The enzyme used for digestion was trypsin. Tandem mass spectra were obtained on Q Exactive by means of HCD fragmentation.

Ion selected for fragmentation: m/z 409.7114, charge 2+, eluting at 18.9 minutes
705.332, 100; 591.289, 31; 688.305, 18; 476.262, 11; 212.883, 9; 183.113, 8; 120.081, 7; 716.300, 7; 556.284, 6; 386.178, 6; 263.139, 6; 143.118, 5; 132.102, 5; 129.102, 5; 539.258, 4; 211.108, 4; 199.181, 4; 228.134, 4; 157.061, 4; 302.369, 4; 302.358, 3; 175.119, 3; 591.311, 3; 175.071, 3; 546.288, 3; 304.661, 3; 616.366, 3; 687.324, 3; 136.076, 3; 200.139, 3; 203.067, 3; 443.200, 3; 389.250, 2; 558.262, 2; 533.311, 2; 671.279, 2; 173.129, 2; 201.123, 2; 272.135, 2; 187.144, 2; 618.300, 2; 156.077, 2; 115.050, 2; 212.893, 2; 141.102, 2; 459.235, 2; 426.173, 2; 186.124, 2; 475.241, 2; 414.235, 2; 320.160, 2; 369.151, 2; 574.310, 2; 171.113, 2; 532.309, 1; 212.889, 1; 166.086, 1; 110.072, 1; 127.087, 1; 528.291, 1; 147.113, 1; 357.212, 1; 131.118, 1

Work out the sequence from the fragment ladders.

The precursor ion (m/z 409.7114, charge 2+) has a neutral mass of 817.408 Da.

With water plus a proton (19.018) as the starting point, the y ladder from the C-terminus reads:
y1 166.086: +147.068 = F
y2 263.139: +97.053 = P
y3 320.160: +57.021 = G
y4 476.262: +156.102 = R
y5 591.289: +115.027 = D
y6 705.332: +114.043 = N
What is left from the last y ion to MH+: 113.08 = L/I

b ions read from the N-terminal end; the starting point is a proton (1.007):
b2 228.134: +227.127 = possibly A + R, or L/I + N, or Q + V
b 556.284: +328.150 = residues left unassigned
Last b ion to MH+ minus water: 244.12 = possibly F + P, or L/I + M

The match is the peptide INDRGPF. Its calculated mass is 817.408 Da. The mass differences alone cannot distinguish L from I.

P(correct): 0.99
Matched peaks:
* 166.09 = y(1) +F
* 263.14 = y(2) +P
* 320.16 = y(3) +G
* 476.26 = y(4) +R
* 591.29 = y(5) +D
* 705.33 = y(6) +N
* 228.13 = b(2) +IN
* 556.28 = b(5) +DRG
* 459.24 = y(4)-NH3
* 687.32 = y(6)-H2O
* 688.31 = y(6)-NH3
* 211.11 = b(2)-NH3
* 539.26 = b(5)-NH3
* 200.14 = a(2)
* 528.29 = a(5)
* 272.14 = int(DR)
* 386.18 = int(NDR)
* 443.20 = int(NDRG)
* 120.08 = imm(F)